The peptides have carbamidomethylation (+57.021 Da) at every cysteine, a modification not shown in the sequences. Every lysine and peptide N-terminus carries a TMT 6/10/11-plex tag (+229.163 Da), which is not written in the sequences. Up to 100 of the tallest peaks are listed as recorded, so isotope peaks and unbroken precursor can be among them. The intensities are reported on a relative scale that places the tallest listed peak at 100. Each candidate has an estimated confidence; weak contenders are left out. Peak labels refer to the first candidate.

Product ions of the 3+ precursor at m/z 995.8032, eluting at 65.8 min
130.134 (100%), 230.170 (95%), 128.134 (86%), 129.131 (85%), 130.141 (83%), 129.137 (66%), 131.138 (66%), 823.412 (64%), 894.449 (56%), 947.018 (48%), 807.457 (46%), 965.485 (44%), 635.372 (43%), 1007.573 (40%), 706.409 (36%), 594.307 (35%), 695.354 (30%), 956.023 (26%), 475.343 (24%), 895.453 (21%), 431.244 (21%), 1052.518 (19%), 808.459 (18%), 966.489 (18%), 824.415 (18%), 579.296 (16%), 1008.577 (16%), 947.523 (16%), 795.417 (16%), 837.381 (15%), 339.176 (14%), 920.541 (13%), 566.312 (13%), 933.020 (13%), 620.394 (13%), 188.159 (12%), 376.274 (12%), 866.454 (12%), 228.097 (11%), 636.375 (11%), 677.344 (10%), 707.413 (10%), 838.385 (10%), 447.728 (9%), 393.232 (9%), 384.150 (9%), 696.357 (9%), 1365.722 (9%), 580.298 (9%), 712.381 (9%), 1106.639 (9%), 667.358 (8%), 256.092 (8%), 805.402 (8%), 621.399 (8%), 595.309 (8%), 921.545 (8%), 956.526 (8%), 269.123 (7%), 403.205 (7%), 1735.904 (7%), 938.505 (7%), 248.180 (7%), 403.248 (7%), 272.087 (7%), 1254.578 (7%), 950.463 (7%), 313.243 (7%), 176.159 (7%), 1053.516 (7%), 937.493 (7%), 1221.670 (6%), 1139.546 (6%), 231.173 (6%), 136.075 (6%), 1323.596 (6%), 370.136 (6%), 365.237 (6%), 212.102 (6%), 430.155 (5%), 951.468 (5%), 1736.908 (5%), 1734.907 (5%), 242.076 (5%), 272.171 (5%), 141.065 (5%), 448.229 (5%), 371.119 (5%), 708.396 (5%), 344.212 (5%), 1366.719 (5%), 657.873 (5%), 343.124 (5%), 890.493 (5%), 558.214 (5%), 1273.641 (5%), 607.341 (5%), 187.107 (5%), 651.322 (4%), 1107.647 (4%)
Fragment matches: 130.134 (reporter ion) | 230.170 (cleaved tag) | 128.134 (reporter ion) | 129.131 (reporter ion) | 130.141 (reporter ion) | 129.137 (reporter ion) | 131.138 (reporter ion) | 823.412 (b6) | 894.449 (b7) | 807.457 (y5) | 965.485 (b8) | 635.372 (y3) | 1007.573 (y7) | 706.409 (y4) | 594.307 (b4) | 695.354 (b5) | 475.343 (y2) | 895.453 (b7 isotope) | 431.244 (b3) | 1052.518 (b9) | 808.459 (y5 isotope) | 966.489 (b8 isotope) | 824.415 (b6 isotope) | 1008.577 (y7 isotope) | 795.417 (a6) | 920.541 (y6) | 566.312 (a4) | 866.454 (a7) | 636.375 (y3 isotope) | 677.344 (b5-H2O) | 707.413 (y4 isotope) | 696.357 (b5 isotope) | 1365.722 (y11) | 1106.639 (y8) | 667.358 (a5) | 805.402 (b6-H2O) | 595.309 (b4 isotope) | 921.545 (y6 isotope) | 403.248 (a3) | 1254.578 (b11) | 1053.516 (b9 isotope) | 937.493 (a8) | 1221.670 (y9) | 1139.546 (b10) | 231.173 (cleaved tag isotope) | 136.075 (Y immonium) | 1323.596 (b12-H3PO4) | 344.212 (b2) | 1366.719 (y11 isotope) | 187.107 (internal-VS) | 1107.647 (y8 isotope)
Best hit: GGSYTQAASSDS[Phospho]AQGSDVSLTACKV (prob. 90%); else GGSYTQAASSDSAQGS[Phospho]DVSLTACKV (prob. 10%)
The fragments leave the site open.
Elemental formula: C114[13C]8H200N31[15N]2O49PS; Error: +1.3 ppm; Intensity explained: 75%; Source protein: HLA class I histocompatibility antigen, A alpha chain (HLA-A, P04439); Location: 341-365

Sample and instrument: Biological source: Homo sapiens. Proteolysis was carried out with trypsin. Instrument: Q Exactive.